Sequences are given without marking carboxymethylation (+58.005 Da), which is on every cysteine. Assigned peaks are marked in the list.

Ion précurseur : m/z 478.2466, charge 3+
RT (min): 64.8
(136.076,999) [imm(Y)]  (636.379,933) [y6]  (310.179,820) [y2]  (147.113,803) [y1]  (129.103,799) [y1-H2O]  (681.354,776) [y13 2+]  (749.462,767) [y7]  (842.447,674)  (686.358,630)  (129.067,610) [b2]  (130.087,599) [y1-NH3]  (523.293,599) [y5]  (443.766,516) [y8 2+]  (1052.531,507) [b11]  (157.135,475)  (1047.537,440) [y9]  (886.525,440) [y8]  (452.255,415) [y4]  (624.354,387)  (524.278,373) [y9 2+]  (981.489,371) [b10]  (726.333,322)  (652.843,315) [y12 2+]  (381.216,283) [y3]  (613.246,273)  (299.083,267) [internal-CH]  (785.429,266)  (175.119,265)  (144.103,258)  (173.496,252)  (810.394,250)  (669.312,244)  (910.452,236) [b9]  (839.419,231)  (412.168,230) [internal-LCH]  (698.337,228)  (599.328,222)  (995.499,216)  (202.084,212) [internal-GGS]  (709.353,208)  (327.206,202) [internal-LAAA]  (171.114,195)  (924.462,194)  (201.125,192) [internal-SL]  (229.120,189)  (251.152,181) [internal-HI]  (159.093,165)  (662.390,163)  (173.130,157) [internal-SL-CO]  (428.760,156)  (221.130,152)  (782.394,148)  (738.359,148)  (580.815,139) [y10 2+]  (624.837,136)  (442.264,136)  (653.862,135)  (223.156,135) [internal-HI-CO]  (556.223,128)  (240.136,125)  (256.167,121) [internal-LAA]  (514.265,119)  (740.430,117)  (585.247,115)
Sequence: AGGSLCHILAAAYK 99%
Chemical formula: C63H101N17O19S
Theoretical neutral mass: 1431.7180 Da
Intensity explained: 63%
Bond coverage: 12 of 13
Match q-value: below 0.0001
Protein's organism: Mus musculus
Neutral mass: 1431.718 Da
Order taken from the database: G3-S4

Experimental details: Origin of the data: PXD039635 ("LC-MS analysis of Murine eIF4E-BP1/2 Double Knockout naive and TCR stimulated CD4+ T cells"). Species of origin: Mus musculus. Sorted naive CD4+ T cells lysed in RIPA, run into a stacking gel band, reduced, alkylated, trypsin digested; nanoLC (C18, 3 h gradient) on Orbitrap Fusion, HCD. Sample conditions: material: CD4+ T cells. Cleaved with trypsin. Instrument for these spectra: Orbitrap Fusion.